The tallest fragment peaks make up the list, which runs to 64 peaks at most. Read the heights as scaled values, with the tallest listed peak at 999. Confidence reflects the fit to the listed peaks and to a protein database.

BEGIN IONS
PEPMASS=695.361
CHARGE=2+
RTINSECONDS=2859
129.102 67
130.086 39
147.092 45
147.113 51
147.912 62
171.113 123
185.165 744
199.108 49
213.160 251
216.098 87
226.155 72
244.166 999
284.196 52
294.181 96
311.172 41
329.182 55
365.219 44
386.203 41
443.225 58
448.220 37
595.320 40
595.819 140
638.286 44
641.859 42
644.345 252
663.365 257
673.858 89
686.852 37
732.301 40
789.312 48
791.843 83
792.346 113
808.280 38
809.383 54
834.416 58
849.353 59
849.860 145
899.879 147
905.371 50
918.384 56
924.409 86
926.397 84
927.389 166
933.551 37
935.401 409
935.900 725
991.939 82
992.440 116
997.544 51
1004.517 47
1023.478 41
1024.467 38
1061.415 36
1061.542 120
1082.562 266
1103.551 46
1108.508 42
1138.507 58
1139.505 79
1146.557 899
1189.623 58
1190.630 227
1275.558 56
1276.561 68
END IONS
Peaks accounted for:
mz,ion
244.17,y2
1146.56,b11
1082.56,b11-CH4SO
663.37,precursor-CH4SO^2
1061.54,y10
216.10,b2
226.16,y2-H2O
129.10,y1-H2O
443.23,b5
834.42,y7
329.18,b3
147.11,y1
997.54,y10-CH4SO
1004.52,y9
311.17,b3-H2O
386.20,b4
130.09,y1-NH3
686.85,precursor-NH3^2
Candidate sequences:
- (carb)-ATLGGLTAM(ox)RDPK, probability 80%

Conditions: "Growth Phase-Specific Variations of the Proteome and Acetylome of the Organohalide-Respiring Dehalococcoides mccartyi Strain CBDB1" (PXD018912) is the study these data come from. Species: Dehalococcoides mccartyi CBDB1. Urea lysis with freeze/thaw and sonication, DTT/IAA, trypsin digestion, C18 desalting; acetyl-lysine peptides enriched with PTMScan antibody beads; nanoLC C18 100 min gradient, Orbitrap Fusion or Q Exactive HF, HCD data-dependent acquisition. Sample details: strain: CBDB1; material: cells; medium: carbonate-buffered synthetic medium with acetate, hydrogen and 1,2,3-trichlorobenzene. Proteolysis: trypsin.